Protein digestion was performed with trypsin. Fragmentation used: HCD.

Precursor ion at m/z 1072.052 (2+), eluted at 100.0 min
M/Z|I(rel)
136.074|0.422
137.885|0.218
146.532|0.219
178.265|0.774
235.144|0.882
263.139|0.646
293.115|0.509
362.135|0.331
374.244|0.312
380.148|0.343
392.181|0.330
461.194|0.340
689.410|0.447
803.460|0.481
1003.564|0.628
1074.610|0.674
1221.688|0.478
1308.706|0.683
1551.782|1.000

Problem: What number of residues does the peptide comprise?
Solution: Number of residues: 20.

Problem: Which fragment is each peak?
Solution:
374.244,y3 +NLK
689.410,y6 +TTL
803.460,y7 +N
1003.564,y9 +SL
1074.610,y10 +A
1221.688,y11 +F
1308.706,y12 +S
1551.782,y15 +GGE
263.139,b2 +VY
392.181,b3 +E
235.144,a2
136.074,imm. Y

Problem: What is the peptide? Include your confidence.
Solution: VYESLGGESFASLNTTLNLK (confidence 99%)

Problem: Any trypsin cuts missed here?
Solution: Count: 0.

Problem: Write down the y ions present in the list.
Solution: y3, y6, y7, y9, y10, y11, y12 and y15.

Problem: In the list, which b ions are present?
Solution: b2 and b3.